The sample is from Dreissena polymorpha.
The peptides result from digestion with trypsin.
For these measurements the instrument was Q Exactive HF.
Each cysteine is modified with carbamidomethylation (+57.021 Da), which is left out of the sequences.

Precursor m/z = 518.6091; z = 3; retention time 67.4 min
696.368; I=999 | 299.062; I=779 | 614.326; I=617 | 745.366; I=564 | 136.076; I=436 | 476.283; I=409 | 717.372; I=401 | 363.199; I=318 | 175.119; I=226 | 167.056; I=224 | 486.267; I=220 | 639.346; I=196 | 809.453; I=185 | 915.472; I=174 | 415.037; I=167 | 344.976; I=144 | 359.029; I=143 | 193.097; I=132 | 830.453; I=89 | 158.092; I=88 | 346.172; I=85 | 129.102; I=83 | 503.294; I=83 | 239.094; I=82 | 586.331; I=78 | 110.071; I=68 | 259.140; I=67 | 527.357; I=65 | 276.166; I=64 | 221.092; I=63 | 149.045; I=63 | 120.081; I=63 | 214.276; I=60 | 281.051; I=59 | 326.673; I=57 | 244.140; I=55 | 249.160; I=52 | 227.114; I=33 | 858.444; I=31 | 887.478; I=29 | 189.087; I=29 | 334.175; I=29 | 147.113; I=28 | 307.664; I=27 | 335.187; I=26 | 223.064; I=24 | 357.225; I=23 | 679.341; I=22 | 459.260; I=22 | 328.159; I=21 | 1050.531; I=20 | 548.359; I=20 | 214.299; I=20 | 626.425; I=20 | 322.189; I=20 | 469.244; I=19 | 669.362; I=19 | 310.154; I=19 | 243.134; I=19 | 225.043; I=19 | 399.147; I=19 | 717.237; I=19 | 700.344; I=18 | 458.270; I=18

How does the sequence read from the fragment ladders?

For precursor m/z 518.6091 and charge 3+: neutral mass 1552.805 Da.

y ladder as read from the C-terminus, with water plus a proton (19.018) as the base:
y1 175.119: +156.101 = R
y2 276.166: +101.047 = T
y3 363.199: +87.033 = S
y4 476.283: +113.084 = L/I
y5 639.346: +163.063 = Y
y6 696.368: +57.022 = G
y7 809.453: +113.085 = L/I
Last y ion to whole peptide (MH+): 744.36 = an unassigned stretch

For the b series, read from the N-terminus and start from a proton (1.007):
b2 244.140: +243.133 = possibly D + K, or R + S (order not shown)
b3 357.225: +113.085 = L/I
b4 486.267: +129.042 = E
b5 614.326: +128.059 = Q
b6 745.366: +131.040 = M
b7 858.444: +113.078 = L/I
b8 915.472: +57.028 = G

Combined: [gap 243.133]LEQMLGYLSTR. These steps give only the mass of each gap. L stands for leucine or isoleucine, which have the same mass.

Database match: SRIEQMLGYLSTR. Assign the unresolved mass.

243.133: SR, 243.133 by calculation
Peptide mass: 1552.803 Da (calculated).

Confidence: 0.99
Labelled peaks: 136.076 = imm. Y, 158.092 = y(1)-NH3, 175.119 = y(1), 189.087 = int. ST, 193.097 = int. GY-CO, 221.092 = int. GY, 227.114 = b(2)-NH3, 243.134 = int. IE, 244.140 = b(2), 259.140 = y(2)-NH3, 276.166 = y(2), 307.664 = b(5)++, 334.175 = int. LGY, 346.172 = y(3)-NH3, 357.225 = b(3), 363.199 = y(3), 458.270 = y(4)-H2O, 459.260 = y(4)-NH3, 469.244 = b(4)-NH3, 476.283 = y(4), 486.267 = b(4), 586.331 = a(5), 614.326 = b(5), 639.346 = y(5), 679.341 = y(6)-NH3, 696.368 = y(6), 717.372 = a(6), 745.366 = b(6), 809.453 = y(7), 830.453 = a(7), 858.444 = b(7), 887.478 = a(8), 915.472 = b(8), 1050.531 = y(9)-H2O